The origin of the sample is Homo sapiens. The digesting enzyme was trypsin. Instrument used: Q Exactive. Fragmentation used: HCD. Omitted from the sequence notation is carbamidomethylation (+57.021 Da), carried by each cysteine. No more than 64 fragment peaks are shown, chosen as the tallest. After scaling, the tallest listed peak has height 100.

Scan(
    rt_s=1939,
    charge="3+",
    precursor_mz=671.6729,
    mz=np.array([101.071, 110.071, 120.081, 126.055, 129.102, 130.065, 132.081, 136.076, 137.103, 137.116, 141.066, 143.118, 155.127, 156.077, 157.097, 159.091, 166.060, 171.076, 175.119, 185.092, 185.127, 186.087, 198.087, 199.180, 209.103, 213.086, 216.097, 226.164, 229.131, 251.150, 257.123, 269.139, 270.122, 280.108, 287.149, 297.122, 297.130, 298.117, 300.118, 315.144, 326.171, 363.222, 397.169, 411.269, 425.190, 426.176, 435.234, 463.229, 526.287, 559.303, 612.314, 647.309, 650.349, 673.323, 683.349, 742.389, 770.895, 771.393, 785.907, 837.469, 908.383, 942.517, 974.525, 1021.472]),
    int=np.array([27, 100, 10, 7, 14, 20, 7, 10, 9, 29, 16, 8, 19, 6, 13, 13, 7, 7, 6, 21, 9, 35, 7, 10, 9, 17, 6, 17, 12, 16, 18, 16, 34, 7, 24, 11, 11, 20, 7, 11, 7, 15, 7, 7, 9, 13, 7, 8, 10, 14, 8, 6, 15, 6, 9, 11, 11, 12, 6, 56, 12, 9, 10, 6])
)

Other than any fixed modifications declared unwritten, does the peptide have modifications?
Yes. Modification list: a heavy SILAC label on K17.

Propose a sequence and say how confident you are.
* QWQSPSPDLHPTIYHAK[Label:13C(6)15N(2)] (high, 99%)

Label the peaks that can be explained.
y1 155.13
y2 226.16
y3 363.22
y4 526.29
y7 837.47
y8 974.53
y11²⁺ 650.35
y13²⁺ 742.39
y14²⁺ 785.91
b2 315.14
y1-H2O 137.12
b2-NH3 298.12
b3-H2O 425.19
b3-NH3 426.18
b8-H2O 908.38
b9-H2O 1021.47
a1 101.07
a2 287.15
int(SP-CO) 157.10
int(SP) 185.09
int(QS-H2O) 198.09
int(HA) 209.10
int(PD) 213.09
int(QS) 216.10
int(LH) 251.15
int(SPD) 300.12
int(PDL) 326.17
int(PSPD) 397.17
int(PDLH) 463.23
int(PTIYH) 612.31
int(PSPDLH) 647.31
int(PTIYHA) 683.35
imm(H) 110.07
imm(Y) 136.08
imm(W) 159.09